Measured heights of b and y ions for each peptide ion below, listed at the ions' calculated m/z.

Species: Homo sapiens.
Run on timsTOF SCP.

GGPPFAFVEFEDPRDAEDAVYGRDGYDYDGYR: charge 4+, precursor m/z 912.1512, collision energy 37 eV
395.2037	673 (y3)
456.2242	456 (b5)
527.2612	1000 (b6)
674.3297	644 (b7)
773.3981	228 (b8)
1073.9895	89 (b20++)
1546.7325	89 (b14)

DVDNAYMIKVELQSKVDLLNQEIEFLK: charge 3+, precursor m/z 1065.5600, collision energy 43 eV
515.2096	872 (b5)
678.2729	429 (b6)
809.3134	397 (b7)
867.9402	570 (b15++)
974.9879	590 (b17++)
1020.5360	590 (y8)
1023.5595	1000 (y17++)
1073.0938	58 (y18++)
1361.7311	141 (y11)

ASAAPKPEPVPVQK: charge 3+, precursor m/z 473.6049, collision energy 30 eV
230.1135	365 (b3)
275.1714	455 (y2)
374.2398	427 (y3)
398.2034	624 (b5)
447.2582	803 (y8++)
471.2926	814 (y4)
511.3057	551 (y9++)
559.8320	1000 (y10++)
570.3610	287 (y5)
595.3506	607 (y11++)
630.8691	809 (y12++)
667.4138	641 (y6)
674.3852	663 (y13++)
752.3937	540 (b8)
893.5091	315 (y8)
948.5149	410 (b10)
1118.6569	433 (y10)

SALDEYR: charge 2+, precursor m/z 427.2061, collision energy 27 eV
272.1605	433 (b3)
338.1823	483 (y2)
467.2249	567 (y3)
582.2518	1000 (y4)
695.3359	518 (y5)
766.3730	289 (y6)